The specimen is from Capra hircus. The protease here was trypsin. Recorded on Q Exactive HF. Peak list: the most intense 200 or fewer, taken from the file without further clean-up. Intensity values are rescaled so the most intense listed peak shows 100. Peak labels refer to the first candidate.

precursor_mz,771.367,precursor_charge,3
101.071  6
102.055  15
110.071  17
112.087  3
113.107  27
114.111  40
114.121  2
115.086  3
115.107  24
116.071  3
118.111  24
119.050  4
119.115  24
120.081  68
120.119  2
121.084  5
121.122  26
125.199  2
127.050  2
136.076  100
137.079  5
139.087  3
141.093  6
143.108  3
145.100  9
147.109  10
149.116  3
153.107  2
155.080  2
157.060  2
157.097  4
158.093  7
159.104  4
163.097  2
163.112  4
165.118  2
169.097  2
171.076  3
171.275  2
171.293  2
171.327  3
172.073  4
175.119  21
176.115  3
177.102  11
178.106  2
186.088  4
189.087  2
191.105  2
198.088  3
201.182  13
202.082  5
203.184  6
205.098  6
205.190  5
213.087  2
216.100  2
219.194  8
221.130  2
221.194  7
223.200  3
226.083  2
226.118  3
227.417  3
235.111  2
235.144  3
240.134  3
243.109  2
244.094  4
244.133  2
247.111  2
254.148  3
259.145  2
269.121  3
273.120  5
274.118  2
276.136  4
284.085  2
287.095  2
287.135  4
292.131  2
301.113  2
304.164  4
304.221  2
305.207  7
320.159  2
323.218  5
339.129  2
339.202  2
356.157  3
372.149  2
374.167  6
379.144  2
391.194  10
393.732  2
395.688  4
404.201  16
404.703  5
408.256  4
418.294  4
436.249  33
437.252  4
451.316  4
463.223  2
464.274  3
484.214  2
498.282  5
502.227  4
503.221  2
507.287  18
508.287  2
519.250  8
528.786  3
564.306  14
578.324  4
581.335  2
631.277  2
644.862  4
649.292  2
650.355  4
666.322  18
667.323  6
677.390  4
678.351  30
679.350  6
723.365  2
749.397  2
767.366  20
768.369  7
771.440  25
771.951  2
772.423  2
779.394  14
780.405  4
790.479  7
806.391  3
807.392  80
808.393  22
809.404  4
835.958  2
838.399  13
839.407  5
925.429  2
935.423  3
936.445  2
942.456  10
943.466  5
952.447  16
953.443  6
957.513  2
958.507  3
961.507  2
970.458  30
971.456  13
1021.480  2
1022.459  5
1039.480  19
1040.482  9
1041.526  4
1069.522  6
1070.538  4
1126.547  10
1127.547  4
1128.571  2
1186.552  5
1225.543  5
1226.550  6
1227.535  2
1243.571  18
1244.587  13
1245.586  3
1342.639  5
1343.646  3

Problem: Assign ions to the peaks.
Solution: 175.119: y1, 304.164: y2, 391.194: y3, 519.250: y4, 666.322: y5, 767.366: y6, 838.399: y7, 952.447: y8, 1039.480: y9, 1186.552: y10, 1243.571: y11, 1342.639: y12, 436.249: b1, 507.287: b2, 564.306: b3, 678.351: b4, 807.392: b5, 970.458: b6, 1069.522: b7, 1126.547: b8, 158.093: y1-NH3, 287.135: y2-NH3, 374.167: y3-NH3, 502.227: y4-NH3, 649.292: y5-NH3, 935.423: y8-NH3, 1021.480: y9-H2O, 1022.459: y9-NH3, 1225.543: y11-H2O, 1226.550: y11-NH3, 408.256: a1, 650.355: a4, 1041.526: a7, 157.097: internal-VG, 172.073: internal-GN, 177.102: internal-GF-CO, 186.088: internal-NA, 202.082: internal-SN, 205.098: internal-GF, 226.083: internal-NE-H2O, 243.109: internal-AGN, 244.094: internal-NE, 273.120: internal-SNA, 274.118: internal-GFS-H2O, 276.136: internal-FQ, 292.131: internal-GFS, 301.113: internal-GNE, 320.159: internal-YVG, 372.149: internal-AGNE, 101.071: Imm-Q, 102.055: Imm-E, 112.087: Imm-R-NH3, 136.076: Imm-Y, 113.107: reporter, 114.111: reporter, 114.121: reporter, 115.107: reporter, 118.111: reporter, 119.115: reporter, 120.119: reporter, 121.122: reporter, 137.079: Imm-Y isotope, 178.106: internal-GF-CO isotope, 437.252: b1 isotope, 508.287: b2 isotope, 667.323: y5 isotope, 679.350: b4 isotope, 768.369: y6 isotope, 808.393: b5 isotope, 809.404: b5 2nd isotope, 839.407: y7 isotope, 953.443: y8 isotope, 971.456: b6 isotope, 1040.482: y9 isotope, 1127.547: b8 isotope, 1343.646: y12 isotope

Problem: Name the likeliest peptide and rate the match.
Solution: (+304.21)-MAGNEYVGFSNATFQSER, probability 0.99